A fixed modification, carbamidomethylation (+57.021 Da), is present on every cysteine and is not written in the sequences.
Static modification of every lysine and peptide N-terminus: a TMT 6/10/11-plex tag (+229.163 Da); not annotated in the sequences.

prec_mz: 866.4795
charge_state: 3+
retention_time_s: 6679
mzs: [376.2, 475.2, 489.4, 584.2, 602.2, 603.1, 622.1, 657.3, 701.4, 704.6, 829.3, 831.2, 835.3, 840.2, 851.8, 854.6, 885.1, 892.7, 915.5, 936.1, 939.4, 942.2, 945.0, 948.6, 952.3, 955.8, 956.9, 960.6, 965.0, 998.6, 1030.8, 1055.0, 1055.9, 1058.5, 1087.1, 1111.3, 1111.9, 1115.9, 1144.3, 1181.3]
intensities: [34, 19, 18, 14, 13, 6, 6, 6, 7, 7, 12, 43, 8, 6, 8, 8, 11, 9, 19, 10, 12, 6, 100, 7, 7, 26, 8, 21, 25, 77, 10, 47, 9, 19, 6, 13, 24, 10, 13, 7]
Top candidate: SEYIYGENQLQDVQVLLK - 0.90
Mods: only the fixed ones | Elemental formula: C112[13C]8H191N25[15N]2O36 | Calculated mass: 2596.4154 Da | Precursor mass error: +0.5 ppm | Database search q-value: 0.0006 | Protein match: UBX domain-containing protein 2B (Ubxn2b, Q0KL01) | Protein's organism: Mus musculus | Residues whose order the peaks leave open: S1-G6, E7-Q9, L10-D12
Peak annotations: 376.2 y1 | 489.4 y2 | 584.2 y3-H2O | 602.2 y3 | 603.1 y3 M+1 | 657.3 b9²⁺ | 701.4 y4 | 704.6 b10-H2O²⁺ | 829.3 y5 | 835.3 b12²⁺ | 885.1 b13²⁺ or b5 | 942.2 b6 | 998.6 b15²⁺ | 1055.0 b16²⁺ | 1111.9 b17²⁺

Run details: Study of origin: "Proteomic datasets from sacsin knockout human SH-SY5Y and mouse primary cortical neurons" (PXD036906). Species: Mus musculus. The digesting enzyme was trypsin. Tandem mass spectra were obtained by CID. The fragment scans are low resolution (about ±0.5 m/z).